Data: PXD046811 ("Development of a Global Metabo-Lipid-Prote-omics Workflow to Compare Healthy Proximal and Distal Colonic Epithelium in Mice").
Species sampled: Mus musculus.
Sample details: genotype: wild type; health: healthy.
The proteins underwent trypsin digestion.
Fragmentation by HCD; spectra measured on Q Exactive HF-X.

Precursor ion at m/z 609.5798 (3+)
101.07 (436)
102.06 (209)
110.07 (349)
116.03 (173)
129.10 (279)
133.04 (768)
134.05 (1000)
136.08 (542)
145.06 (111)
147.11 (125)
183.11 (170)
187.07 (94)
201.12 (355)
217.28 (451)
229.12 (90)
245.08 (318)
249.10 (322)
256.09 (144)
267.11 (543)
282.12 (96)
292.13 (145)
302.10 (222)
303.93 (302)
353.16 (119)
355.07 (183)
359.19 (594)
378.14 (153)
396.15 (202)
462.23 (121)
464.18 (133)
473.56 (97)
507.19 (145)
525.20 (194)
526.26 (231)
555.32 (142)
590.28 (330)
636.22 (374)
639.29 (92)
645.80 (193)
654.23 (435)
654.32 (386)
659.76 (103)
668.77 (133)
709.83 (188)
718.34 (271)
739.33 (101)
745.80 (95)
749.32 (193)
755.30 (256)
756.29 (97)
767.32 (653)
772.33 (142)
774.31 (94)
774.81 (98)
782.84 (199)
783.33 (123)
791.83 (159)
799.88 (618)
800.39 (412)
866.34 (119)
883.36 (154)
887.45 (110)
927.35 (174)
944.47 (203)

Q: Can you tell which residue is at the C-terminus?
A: That is aspartate (D).

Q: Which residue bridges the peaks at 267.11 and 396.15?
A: Measured gap 129.04 versus residue mass 129.04: a match to glutamate (E).

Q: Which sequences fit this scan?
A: EHEEELC(+57.02)QSGHATGQD
Assignment confidence: almost certain

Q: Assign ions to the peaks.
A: {"immonium Q": 101.07, "a_1": 102.06, "immonium H": 110.07, "y_1-H2O": 116.03, "immonium C(cam)": 133.04, "y_1": 134.05, "y_2-NH3": 245.08, "b_2-H2O": 249.10, "b_2": 267.11, "int SGH": 282.12, "y_3-NH3": 302.10, "int SGHA": 353.16, "b_3-H2O": 378.14, "b_3": 396.15, "b_7^2": 464.18, "b_4-H2O": 507.19, "b_4": 525.20, "b_5-H2O": 636.22, "b_5": 654.23, "b_11-H2O^2": 659.76, "b_11^2": 668.77, "b_13-H2O^2": 745.80, "y_8-NH3": 755.30, "b_6": 767.32, "y_8": 772.33, "b_14-H2O^2": 774.31, "b_14-NH3^2": 774.81, "b_14^2": 783.33, "y_9-NH3": 883.36, "b_7": 927.35}
Another precursor seems to contribute: GSEGSGTSPVPDK [z=2] - b_2 145.06, y_1 147.11, y_3 359.19, y_5 555.32, y_9 887.45, y_10 944.47